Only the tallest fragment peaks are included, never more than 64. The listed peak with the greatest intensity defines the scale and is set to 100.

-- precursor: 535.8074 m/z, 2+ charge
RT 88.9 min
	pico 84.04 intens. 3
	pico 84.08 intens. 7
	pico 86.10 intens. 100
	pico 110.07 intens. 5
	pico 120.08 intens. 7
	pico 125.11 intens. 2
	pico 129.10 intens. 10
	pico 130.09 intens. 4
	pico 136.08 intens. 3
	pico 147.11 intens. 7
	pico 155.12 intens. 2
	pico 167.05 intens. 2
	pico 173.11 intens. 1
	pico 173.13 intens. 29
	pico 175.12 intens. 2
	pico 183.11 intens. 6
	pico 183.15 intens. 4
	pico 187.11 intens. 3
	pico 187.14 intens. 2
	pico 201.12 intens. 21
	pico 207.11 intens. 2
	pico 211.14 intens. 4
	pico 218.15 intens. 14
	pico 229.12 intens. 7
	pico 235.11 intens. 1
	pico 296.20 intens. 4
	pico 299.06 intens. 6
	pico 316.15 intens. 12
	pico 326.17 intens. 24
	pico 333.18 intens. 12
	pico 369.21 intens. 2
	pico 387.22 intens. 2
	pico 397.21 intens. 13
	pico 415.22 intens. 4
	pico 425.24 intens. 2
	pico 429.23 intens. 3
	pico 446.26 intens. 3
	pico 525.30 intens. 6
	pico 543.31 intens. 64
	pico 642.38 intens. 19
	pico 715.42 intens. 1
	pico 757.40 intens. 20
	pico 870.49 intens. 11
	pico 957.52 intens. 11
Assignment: LSLDVPLDAK
Match confidence: very strong
Mods: none; Calculated mass: 1069.6019 Da; Precursor error: -1.6 ppm; Share of listed intensity explained: 90%; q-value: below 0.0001; Protein's organism: Mytilus edulis; Measured neutral mass: 1069.600 Da
Fragment assignments: 147.11: y1, 218.15: y2, 333.18: y3, 446.26: y4, 543.31: y5, 642.38: y6, 757.40: y7, 870.49: y8, 957.52: y9, 201.12: b2, 429.23: b4, 129.10: y1-H2O, 130.09: y1-NH3, 316.15: y3-NH3, 525.30: y5-H2O, 183.11: b2-H2O, 296.20: b3-H2O, 173.13: a2, 183.15: PL-CO internal, 211.14: PL internal, 229.12: LD internal, 326.17: PLD internal, 397.21: PLDA internal, 415.22: SLDV internal, 425.24: LDVP internal, 84.08: immonium K-NH3, 86.10: immonium L/I

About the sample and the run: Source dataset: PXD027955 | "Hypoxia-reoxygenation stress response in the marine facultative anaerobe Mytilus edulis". The sample was obtained from Mytilus edulis. Recorded for this sample: material: digestive gland mitochondria; extract: phosphoprotein enrichment; treatment: hypoxia-reoxygenation (10 min anoxia, 15 min reoxygenation). The peptides result from digestion with trypsin. The spectra were recorded on Q Exactive.